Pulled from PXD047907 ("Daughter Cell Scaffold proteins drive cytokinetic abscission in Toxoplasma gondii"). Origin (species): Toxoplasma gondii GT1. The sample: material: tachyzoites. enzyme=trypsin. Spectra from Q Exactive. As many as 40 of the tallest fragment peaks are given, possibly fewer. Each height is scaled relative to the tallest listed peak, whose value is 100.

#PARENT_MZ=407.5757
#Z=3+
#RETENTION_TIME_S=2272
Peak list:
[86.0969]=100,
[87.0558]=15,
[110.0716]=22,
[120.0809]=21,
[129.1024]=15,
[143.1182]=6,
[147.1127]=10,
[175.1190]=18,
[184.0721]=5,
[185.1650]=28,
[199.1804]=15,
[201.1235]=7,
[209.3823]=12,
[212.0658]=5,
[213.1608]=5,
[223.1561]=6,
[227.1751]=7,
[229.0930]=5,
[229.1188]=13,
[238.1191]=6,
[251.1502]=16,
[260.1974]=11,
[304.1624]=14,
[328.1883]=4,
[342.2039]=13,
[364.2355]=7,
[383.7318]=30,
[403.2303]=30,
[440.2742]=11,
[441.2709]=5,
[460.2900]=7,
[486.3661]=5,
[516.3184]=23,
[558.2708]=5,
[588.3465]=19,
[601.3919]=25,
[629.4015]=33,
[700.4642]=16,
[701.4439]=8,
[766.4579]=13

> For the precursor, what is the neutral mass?
From (m/z − 1.00728) × 3 we get 1219.705 Da.

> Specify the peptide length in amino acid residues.
10 amino acid residues.

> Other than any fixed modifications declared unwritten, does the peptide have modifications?
No reportable modification.

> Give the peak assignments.
y1 +R = 175.1190; y2 +E = 304.1624; y3 +V = 403.2303; y4 +L = 516.3184; y5 +L = 629.4015; y6 +H = 766.4579; y6^2 = 383.7318; y7^2 +L = 440.2742; b2 +NN = 229.0930; b2-NH3 = 212.0658; a1 = 87.0558; int. LV-CO = 185.1650; int. LL-CO = 199.1804; int. VE-CO = 201.1235; int. LV = 213.1608; int. LH-CO = 223.1561; int. LL = 227.1751; int. VE = 229.1188; int. LH = 251.1502; int. LVE = 342.2039; int. LLH = 364.2355; imm L/I = 86.0969; imm H = 110.0716

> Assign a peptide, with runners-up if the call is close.
* NNLLHLLVER (confidence 99%)